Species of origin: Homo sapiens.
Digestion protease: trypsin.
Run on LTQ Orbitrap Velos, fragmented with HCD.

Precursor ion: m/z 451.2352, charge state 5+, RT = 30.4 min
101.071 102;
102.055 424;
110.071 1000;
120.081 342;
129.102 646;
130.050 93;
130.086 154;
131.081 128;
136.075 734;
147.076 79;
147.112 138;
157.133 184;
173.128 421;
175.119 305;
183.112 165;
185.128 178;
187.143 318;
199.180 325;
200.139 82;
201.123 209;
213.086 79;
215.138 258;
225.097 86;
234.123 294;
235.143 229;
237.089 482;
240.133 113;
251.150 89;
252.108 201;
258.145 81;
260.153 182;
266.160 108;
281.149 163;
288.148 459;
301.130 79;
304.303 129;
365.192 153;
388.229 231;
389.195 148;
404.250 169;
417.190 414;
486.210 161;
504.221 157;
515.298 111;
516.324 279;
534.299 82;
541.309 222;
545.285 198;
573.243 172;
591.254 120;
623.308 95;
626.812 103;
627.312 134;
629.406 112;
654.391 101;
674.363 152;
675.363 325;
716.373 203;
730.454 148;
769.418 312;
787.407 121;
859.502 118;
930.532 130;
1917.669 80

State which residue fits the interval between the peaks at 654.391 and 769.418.
The distance between the peaks is 115.027, which fits the residue mass of aspartate (D), 115.027.

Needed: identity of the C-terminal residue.
Lysine (K)

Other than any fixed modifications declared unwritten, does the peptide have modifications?
No modification to report.

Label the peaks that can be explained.
147.11 y1 +K
404.25 y3 +KE
541.31 y4 +H
654.39 y5 +I
769.42 y6 +D
288.15 b2 +RM
417.19 b3 +E
504.22 b4 +S
591.25 b5 +S
129.10 y1-H2O
130.09 y1-NH3
258.15 y2-H2O
486.21 b4-H2O
573.24 b5-H2O
260.15 a2
389.20 a3
365.19 int(INH)
101.07 imm Q
102.06 imm E
110.07 imm H

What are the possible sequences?
RMESSINHISQTVDIHKEK
Probability correct: 99%
Probable second peptide in the scan: LNFSHGTHEYHAETIKNVR/5 at m/z 451.43, with y1 175.12, y3 388.23, y4 516.32, y5 629.41, y6 730.45, y7 859.50, y8 930.53